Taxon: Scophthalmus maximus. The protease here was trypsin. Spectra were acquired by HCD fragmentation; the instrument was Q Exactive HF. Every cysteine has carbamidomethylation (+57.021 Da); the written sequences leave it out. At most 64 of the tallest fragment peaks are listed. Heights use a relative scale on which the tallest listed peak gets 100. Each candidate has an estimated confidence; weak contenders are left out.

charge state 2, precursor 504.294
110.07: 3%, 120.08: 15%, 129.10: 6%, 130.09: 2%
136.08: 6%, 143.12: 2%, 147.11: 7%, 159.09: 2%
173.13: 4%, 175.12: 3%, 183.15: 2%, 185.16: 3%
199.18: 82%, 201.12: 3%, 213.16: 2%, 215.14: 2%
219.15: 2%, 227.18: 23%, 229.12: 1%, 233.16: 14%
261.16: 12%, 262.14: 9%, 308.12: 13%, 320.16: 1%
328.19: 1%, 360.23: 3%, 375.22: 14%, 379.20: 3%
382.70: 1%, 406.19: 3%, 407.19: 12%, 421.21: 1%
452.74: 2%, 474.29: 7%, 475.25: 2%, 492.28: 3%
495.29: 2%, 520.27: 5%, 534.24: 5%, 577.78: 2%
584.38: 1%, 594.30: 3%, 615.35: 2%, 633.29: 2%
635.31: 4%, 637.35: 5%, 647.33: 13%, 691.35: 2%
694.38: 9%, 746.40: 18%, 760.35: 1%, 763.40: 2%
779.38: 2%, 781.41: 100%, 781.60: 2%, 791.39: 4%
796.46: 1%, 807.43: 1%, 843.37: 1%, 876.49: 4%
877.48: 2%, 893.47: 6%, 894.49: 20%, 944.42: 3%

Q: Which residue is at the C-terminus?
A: Lysine, K.

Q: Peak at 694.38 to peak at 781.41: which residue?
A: A difference of 87.03 is observed; it matches serine (S), residue mass 87.03.

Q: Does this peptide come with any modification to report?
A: No, there is none to report.

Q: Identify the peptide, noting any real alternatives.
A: {"LLSGYVLDK": "secure, 99%"}

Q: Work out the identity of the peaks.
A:
- y1-H2O, 129.10
- y1-NH3, 130.09
- imm(Y), 136.08
- y1, 147.11
- LS-CO internal, 173.13
- VL-CO internal, 185.16
- a2, 199.18
- LS internal, 201.12
- VL internal, 213.16
- b2, 227.18
- LD internal, 229.12
- y2, 262.14
- SGY internal, 308.12
- GYV internal, 320.16
- VLD internal, 328.19
- y3, 375.22
- y7-NH3^2+, 382.70
- SGYV internal, 407.19
- LSGY internal, 421.21
- y4, 474.29
- prec-H2O^2+, 495.29
- b6-H2O, 615.35
- y5, 637.35
- y6, 694.38
- y7-H2O, 763.40
- y7, 781.41
- y8-H2O, 876.49
- y8, 894.49

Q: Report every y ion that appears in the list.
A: y1, y2, y3, y4, y5, y6, y7 and y8.

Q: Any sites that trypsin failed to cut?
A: Count: 0.

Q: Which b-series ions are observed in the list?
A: b2.